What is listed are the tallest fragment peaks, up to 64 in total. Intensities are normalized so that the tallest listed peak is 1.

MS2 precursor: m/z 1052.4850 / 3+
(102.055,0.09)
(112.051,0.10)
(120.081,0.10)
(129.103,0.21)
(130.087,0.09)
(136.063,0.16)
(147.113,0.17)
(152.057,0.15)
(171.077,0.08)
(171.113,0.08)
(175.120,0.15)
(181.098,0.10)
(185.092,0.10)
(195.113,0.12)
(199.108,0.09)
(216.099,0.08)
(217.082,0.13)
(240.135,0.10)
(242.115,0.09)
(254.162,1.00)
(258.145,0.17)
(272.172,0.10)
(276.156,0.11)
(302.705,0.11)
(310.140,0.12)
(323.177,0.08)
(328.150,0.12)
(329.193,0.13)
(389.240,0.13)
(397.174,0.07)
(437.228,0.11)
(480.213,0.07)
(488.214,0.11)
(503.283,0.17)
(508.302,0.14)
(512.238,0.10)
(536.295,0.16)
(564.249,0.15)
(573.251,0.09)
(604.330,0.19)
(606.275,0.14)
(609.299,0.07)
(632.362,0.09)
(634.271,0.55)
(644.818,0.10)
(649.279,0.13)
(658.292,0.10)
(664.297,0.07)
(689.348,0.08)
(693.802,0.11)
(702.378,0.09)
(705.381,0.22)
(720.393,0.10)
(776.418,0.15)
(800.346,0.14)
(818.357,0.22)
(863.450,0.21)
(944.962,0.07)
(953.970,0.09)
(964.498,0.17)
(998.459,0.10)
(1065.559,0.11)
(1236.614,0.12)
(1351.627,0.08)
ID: RPS[+79.9663]NVPSPTESTAALDTDGNTTSATTNLEK
Est. probability: 99%
Alternative assignments: none
Modified residues: phosphorylation on S3
Monoisotopic mass: 3154.4303 Da
Error: +0.9 ppm
Cleavages seen: 15 of 29
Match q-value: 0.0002
Measured neutral mass: 3154.433 Da
Order taken from the database: R1-P2, S3-V5, P6-S7, P8-E10, S11-T17, G19-T21
Identified fragments: 102.06 is imm(E), 129.10 is y1-H2O, 130.09 is y1-NH3, 147.11 is y1, 171.11 is internal-PT-CO, 181.10 is internal-PT-H2O, 185.09 is internal-PS, 199.11 is internal-PT, 216.10 is internal-NT, 217.08 is internal-ES, 254.16 is b2, 258.15 is y2-H2O, 276.16 is y2, 310.14 is internal-PTE-H2O, 328.15 is internal-PTE, 389.24 is y3, 437.23 is b4-H3PO4, 503.28 is y4, 512.24 is internal-PSPTE, 536.30 is b5-H3PO4, 564.25 is b10-H2O^2, 573.25 is b10^2, 604.33 is y5, 606.28 is a5, 634.27 is b5, 658.29 is b12-H2O^2, 689.35 is b14-H3PO4^2, 693.80 is b13-H2O^2, 705.38 is y6, 776.42 is y7, 800.35 is b7-H2O, 818.36 is b7, 863.45 is y8, 964.50 is y9, 998.46 is b9-H2O, 1236.61 is y12, 1351.63 is y13

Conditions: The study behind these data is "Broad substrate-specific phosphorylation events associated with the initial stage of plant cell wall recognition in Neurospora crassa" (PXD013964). Biological source: Neurospora crassa. Sample details: strain: FGSC 2489; genotype: wild type; medium: Vogel's salts, pre-grown on 2% sucrose; treatment: D-galacturonic acid + L-rhamnose; dose: 1 mM each; time: 2 minute; extract: IMAC phosphopeptide enrichment. Digested with trypsin. Tandem mass spectra were obtained on Q Exactive.